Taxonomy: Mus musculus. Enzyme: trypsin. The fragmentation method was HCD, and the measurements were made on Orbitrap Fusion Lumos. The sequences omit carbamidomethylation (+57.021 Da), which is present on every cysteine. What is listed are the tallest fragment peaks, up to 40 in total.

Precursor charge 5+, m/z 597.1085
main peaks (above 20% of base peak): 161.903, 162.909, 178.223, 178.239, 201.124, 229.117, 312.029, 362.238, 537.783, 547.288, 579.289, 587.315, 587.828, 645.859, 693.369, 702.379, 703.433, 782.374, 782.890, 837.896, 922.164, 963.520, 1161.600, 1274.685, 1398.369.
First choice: EVVKHPSVESVVQCEIDEDVIEVSKK
Chance of being right: 0.90
Modifications: only the fixed ones
Chemical formula: C128H213N33O46S
Explained intensity: 62%
Backbone bonds with an ion: 8 of 25
Neutral mass: 2980.506 Da
Peak identities:
y_3+ 362.238
y_6+ 703.433
y_10+ 1161.600
y_11+ 1274.685
y_12++ 702.379
y_13++ 782.374
b_2+ 229.117
b_12++ 645.859
y_12-H2O++ 693.369
y_14-NH3++ 837.896
b_10-H2O++ 537.783
b_11-H2O++ 587.315
a_2+ 201.124